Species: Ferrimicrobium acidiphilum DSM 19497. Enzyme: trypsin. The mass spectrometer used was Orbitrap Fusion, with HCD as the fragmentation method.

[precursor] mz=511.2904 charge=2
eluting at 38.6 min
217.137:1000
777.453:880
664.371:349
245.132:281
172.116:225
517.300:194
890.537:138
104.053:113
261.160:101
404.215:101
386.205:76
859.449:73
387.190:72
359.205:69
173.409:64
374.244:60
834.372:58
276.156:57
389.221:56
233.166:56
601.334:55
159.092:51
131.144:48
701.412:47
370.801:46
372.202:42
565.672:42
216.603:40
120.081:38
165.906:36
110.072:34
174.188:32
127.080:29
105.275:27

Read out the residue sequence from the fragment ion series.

Precursor m/z 511.2904 at 2+ works out to 1020.566 Da neutral mass.

Series: y; read from: C-terminus; start: water plus a proton (19.018):
y2 276.156: +257.138 = a gap that fits E + K, or R + T (order open)
y3 404.215: +128.059 = Q
y4 517.300: +113.085 = L/I
y5 664.371: +147.071 = F
y6 777.453: +113.082 = L/I
y7 890.537: +113.084 = L/I
Gap from the last y ion to MH+: 131.04 = M

Sequence with mass gaps: MLLFLQ(257.138 Da). Mass does not tell L from I, so L stands for either.

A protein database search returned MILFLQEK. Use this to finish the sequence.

EK weighs 257.138, for the gap of 257.138.
Peptide mass: 1020.568 Da (calculated).

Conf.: confident
Matched peaks: 104.053 immonium M; 120.081 immonium F; 217.137 a2; 233.166 int. LF-CO; 245.132 b2; 261.160 int. LF; 276.156 y2; 374.244 int. ILF; 386.205 y3-H2O; 387.190 y3-NH3; 389.221 int. FLQ; 404.215 y3; 517.300 y4; 664.371 y5; 777.453 y6; 890.537 y7